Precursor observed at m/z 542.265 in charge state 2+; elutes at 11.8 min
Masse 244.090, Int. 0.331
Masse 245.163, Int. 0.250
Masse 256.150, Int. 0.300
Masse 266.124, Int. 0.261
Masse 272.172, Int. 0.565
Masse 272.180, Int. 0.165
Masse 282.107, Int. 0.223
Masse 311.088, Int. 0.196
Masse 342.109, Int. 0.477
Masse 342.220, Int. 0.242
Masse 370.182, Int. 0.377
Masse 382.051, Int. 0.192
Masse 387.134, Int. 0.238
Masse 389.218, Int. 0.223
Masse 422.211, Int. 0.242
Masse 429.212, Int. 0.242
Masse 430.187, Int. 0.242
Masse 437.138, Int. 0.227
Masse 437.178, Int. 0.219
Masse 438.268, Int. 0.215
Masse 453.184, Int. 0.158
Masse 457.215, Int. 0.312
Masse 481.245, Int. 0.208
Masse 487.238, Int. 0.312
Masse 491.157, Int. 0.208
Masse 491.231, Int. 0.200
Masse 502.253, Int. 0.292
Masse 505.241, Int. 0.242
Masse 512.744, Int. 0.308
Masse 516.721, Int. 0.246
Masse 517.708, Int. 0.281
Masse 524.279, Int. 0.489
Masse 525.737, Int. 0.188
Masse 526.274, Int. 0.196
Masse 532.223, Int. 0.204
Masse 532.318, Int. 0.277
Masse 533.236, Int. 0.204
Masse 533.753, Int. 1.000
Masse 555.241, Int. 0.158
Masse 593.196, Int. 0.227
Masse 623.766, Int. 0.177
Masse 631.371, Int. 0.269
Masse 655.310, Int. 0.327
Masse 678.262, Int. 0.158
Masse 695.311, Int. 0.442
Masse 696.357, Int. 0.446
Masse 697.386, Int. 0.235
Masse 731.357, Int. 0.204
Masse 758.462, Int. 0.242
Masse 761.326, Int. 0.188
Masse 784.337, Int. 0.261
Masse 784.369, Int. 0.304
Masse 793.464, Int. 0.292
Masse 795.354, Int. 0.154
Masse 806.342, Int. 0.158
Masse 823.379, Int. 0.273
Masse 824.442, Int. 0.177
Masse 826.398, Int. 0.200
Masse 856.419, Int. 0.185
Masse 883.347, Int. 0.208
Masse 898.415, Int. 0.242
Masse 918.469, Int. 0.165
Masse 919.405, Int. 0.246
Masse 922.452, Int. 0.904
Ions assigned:
389.218	y3 +QNK
526.274	y4 +H
655.310	y5 +E
784.369	y6 +E
429.212	b3 +WLE
695.311	b5 +EH
823.379	b6 +Q
806.342	b6-NH3
919.405	b7-H2O
272.172	a2
533.753	prec-NH3++
Suggested sequence: WLEEHQNK
Probability: 0.98
Competing matches: -
Mods: none
Chemical formula: C48H70N14O15
Monoisotopic mass: 1082.5145 Da
Share of listed intensity explained: 23%
Backbone bonds with an ion: 5 of 7
Precursor neutral mass: 1082.515 Da

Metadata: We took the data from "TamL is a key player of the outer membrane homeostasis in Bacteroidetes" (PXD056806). The material is from Flavobacterium johnsoniae. Sample details: medium: CYE medium. The peptides result from digestion with trypsin. Acquisition was done on timsTOF Pro.